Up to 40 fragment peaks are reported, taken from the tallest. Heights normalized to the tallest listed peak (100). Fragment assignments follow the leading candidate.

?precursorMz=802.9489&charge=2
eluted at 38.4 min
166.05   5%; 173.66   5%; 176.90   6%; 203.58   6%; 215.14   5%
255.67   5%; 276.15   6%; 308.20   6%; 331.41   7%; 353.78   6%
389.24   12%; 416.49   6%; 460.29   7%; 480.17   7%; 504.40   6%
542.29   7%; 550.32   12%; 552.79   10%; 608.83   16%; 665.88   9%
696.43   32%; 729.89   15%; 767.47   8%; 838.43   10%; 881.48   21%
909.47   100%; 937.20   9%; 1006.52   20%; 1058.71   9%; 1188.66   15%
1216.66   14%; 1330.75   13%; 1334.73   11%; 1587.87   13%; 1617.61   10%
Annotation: y2+ at 276.15, PPI internal at 308.20, y3+ at 389.24, PPILE internal at 550.32, b11++ at 608.83, y6+ at 696.43, b13++ at 729.89, y7+ at 767.47, b7+ at 838.43, a8+ at 881.48, b8+ at 909.47, b9+ at 1006.52, a11+ at 1188.66, b11+ at 1216.66, y12+ at 1334.73
Hits:
1. NRPGIHYAPPILEK, near certain
Modified residues: none; Elemental formula: C74H117N21O19; Calculated monoisotopic mass: 1603.8835 Da; Share of listed intensity explained: 67%; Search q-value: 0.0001; Protein match: Uncharacterized leukocidin-like protein 2 (SA1813, Q99SN7); Residues: 302-315; Measured neutral mass: 1603.883 Da

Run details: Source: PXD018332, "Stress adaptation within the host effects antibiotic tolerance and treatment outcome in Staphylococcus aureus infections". Taxon: Staphylococcus aureus. Insoluble protein fraction digested with trypsin by microwave-assisted digestion (60°C, 30 min), dried, dissolved in 0.1% formic acid; nanoAcquity UPLC coupled to Q Exactive, HCD fragmentation. Conditions of this sample: extract: insoluble protein fraction, trypsin digest. Digestion protease: trypsin. Instrument for these spectra: Q Exactive.